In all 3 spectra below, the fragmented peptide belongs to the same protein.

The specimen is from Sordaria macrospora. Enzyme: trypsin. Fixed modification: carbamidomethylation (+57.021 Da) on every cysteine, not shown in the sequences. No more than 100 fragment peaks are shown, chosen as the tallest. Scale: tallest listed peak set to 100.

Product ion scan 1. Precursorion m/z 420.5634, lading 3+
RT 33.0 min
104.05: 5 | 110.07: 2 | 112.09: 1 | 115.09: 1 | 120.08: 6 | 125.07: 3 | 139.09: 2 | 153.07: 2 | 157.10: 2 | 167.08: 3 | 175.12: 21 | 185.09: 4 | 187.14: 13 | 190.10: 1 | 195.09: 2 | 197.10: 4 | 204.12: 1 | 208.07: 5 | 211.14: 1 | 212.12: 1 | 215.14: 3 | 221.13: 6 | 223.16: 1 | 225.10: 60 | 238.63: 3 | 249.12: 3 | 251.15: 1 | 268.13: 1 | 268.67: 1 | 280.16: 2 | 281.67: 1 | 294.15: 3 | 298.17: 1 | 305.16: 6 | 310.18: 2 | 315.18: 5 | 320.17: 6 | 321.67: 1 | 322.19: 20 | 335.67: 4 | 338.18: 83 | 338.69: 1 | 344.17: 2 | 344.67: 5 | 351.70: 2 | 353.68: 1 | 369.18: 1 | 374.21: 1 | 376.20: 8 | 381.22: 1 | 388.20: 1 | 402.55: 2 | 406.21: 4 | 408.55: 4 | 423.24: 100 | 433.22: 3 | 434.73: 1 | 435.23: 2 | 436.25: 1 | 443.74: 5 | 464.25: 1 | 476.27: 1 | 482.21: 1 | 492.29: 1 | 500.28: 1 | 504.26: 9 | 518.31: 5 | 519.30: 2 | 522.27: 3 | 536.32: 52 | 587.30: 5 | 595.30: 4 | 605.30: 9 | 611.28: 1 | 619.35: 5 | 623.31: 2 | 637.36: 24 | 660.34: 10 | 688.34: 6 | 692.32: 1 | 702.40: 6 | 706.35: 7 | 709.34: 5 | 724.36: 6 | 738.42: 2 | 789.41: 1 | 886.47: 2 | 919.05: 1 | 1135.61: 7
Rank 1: SHIPSTTLTFR
Probability: 99%
Ions assigned: y3 (423.24); b3 (338.18); b2 (225.10); y4 (536.32); y5 (637.36); y1 (175.12); y2 (322.19); internal-TL-CO (187.14); b6-H2O (605.30); b5-H2O (504.26); b7-H2O (706.35); Imm-F (120.08); internal-TF-CO (221.13); b3-H2O (320.17); y2-NH3 (305.16); b7 (724.36); y4-H2O (518.31); y5-H2O (619.35); internal-PS (185.09); y3-NH3 (406.21); a2 (197.10); internal-TL (215.14); internal-PS-H2O (167.08); b5 (522.27); internal-TF (249.12); a3 (310.18); b6 (623.31); Imm-H (110.07); y6 (738.42); b4 (435.23); y4-NH3 (519.30); internal-PS-CO (157.10); y3++ (212.12); internal-HI (251.15); internal-HI-CO (223.16); b7-H2O++ (353.68); internal-IP (211.14); internal-IPS (298.17); y4++ (268.67); Imm-R-NH3 (112.09)

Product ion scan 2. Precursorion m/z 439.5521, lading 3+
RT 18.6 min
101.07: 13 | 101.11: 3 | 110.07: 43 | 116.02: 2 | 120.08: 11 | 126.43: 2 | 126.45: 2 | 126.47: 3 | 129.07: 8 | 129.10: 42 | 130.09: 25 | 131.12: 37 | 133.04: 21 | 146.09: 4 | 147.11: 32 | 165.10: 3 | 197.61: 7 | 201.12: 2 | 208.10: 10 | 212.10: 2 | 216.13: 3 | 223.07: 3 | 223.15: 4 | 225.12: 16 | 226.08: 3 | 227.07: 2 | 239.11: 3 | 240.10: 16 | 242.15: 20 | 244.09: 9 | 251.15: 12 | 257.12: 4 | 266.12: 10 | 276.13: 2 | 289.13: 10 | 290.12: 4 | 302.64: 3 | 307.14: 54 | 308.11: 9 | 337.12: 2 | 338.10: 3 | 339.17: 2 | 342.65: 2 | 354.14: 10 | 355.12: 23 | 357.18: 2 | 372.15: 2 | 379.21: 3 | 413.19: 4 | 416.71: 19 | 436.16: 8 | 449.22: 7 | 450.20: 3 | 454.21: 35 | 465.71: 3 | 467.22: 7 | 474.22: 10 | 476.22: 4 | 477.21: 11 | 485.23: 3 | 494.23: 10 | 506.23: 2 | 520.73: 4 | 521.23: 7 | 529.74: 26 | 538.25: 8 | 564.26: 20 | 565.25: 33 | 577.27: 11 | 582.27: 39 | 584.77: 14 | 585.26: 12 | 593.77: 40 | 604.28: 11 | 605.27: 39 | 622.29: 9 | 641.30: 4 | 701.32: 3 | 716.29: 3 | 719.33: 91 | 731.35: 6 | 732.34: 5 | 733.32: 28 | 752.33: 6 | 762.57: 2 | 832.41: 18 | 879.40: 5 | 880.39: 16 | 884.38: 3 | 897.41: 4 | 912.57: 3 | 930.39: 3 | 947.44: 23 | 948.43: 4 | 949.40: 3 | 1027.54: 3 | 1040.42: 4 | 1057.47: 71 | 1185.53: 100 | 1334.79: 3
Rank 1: IQQDLHQFCK
Probability: 99%
Ions assigned: y5 (719.33); y2 (307.14); Imm-H (110.07); y1-H2O (129.10); y9-NH3++ (593.77); y4 (582.27); y3 (454.21); y4-NH3 (565.25); y1 (147.11); y8-NH3++ (529.74); y1-NH3 (130.09); y7 (947.44); Imm-C(cam) (133.04); b2 (242.15); y4-H2O (564.26); y6++ (416.71); y6 (832.41); b2-NH3 (225.12); Imm-Q (101.07); internal-LH (251.15); Imm-F (120.08); internal-HQ (266.12); internal-QDLH (494.23); y2-H2O (289.13); y7++ (474.22); internal-QD (244.09); internal-FC (308.11); internal-QFC (436.16); y8++ (538.25); b4-H2O (467.22); internal-LH-CO (223.15); y2-NH3 (290.12); internal-HQF (413.19); internal-QQ (257.12); Imm-K (101.11); internal-LHQ (379.21); b4 (485.23); y7-NH3++ (465.71); internal-QF (276.13); internal-QDL (357.18)

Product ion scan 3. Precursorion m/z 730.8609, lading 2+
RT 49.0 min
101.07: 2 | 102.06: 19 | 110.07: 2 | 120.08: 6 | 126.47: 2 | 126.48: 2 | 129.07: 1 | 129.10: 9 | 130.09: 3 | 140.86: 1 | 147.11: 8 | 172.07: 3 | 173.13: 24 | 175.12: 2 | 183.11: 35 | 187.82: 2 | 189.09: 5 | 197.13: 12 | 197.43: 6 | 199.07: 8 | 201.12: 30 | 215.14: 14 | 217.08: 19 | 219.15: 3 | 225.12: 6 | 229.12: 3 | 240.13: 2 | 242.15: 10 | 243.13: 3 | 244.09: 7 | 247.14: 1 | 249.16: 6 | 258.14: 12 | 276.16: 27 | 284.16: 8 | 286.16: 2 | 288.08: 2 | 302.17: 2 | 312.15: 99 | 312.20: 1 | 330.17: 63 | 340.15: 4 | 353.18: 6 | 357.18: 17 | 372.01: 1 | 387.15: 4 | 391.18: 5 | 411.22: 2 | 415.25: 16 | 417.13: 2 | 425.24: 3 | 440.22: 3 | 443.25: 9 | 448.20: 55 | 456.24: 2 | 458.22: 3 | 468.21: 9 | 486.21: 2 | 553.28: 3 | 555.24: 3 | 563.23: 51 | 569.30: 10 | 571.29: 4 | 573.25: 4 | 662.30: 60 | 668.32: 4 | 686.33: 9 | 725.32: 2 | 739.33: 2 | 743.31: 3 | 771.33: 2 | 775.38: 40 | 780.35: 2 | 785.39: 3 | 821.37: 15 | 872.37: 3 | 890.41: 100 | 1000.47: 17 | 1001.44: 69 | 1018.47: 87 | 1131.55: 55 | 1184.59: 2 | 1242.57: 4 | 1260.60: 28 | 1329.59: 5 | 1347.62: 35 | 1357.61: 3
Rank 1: ISEIQDIVDGDEK
Probability: 99%
Ions assigned: y8 (890.41); b3-H2O (312.15); y9 (1018.47); y9-NH3 (1001.44); b3 (330.17); y6 (662.30); y10 (1131.55); y4 (448.20); y5 (563.23); y7 (775.38); b2-H2O (183.11); y12 (1347.62); b2 (201.12); y11 (1260.60); y2 (276.16); a2 (173.13); internal-SE (217.08); Imm-E (102.06); internal-IQD (357.18); a4 (415.25); internal-EI-CO (215.14); y2-H2O (258.14); internal-IQ (242.15); b4 (443.25); b6 (686.33); y1-H2O (129.10); internal-SE-H2O (199.07); y1 (147.11); internal-QD (244.09); internal-EI-H2O (225.12); y3 (391.18); internal-SE-CO (189.09); b6-H2O (668.32); internal-VDGD (387.15); internal-SEIQ (458.22); b4-H2O (425.24); y1-NH3 (130.09); internal-DI (229.12); internal-EI (243.13); internal-DGD (288.08); Imm-Q (101.07); a3 (302.17); internal-DGDE (417.13)

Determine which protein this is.
Uncharacterized protein (SMACR_01546, A0A8S9A0V1).

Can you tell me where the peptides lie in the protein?
SHIPSTTLTFR (113-123), ISEIQDIVDGDEK (306-318), IQQDLHQFCK (358-367).

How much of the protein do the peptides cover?
8% of the protein: 34 of 442 residues.